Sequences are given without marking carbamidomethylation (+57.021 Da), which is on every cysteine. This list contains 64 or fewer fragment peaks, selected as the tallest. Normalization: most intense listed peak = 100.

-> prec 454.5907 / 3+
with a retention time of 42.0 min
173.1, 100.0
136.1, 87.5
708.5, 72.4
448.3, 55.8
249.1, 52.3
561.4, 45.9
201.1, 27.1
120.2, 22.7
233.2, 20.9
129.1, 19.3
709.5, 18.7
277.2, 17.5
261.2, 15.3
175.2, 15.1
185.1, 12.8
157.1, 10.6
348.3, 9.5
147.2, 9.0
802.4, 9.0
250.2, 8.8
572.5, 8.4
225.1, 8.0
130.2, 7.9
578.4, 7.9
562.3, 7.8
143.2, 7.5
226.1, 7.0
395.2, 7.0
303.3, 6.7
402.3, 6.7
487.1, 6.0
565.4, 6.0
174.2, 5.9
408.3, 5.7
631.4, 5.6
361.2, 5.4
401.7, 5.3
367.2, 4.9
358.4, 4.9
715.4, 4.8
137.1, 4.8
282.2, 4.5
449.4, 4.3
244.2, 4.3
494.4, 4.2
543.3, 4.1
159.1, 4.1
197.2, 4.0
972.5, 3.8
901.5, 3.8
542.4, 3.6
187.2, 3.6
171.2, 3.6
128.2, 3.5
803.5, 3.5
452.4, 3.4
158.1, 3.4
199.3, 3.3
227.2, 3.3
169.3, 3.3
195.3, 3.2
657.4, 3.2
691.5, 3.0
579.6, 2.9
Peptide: LYLAVSHGIFNK - 99%
Chemical formula: C65H100N16O16
Precursor mass error: -0.0 ppm
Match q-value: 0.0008
Order not fixed by the main ion series: L1-Y2, G8-I9
Peak identities:
  120.2 imm. F
  129.1 y1-H2O
  136.1 imm. Y
  147.2 y1
  244.2 y2-NH3
  249.1 a2
  261.2 y2
  277.2 b2
  358.4 y6²⁺
  408.3 y3
  448.3 prec-H2O³⁺
  487.1 y9²⁺
  561.4 y5-NH3
  562.3 y5-NH3+i
  578.4 y5
  579.6 y5+i
  715.4 y6
  802.4 y7
  803.5 y7+i
  901.5 y8
  972.5 y9

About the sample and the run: This one is from Flavobacterium sp. 316. Sample conditions: strain: DSM2064 (UW101); treatment: phosphate replete; dose: 1.4 mM KH2PO4; medium: Minimal A medium with glucose. The peptides result from digestion with trypsin. Acquisition instrument: Orbitrap Fusion ETD. Fragment tolerance: 0.5 m/z.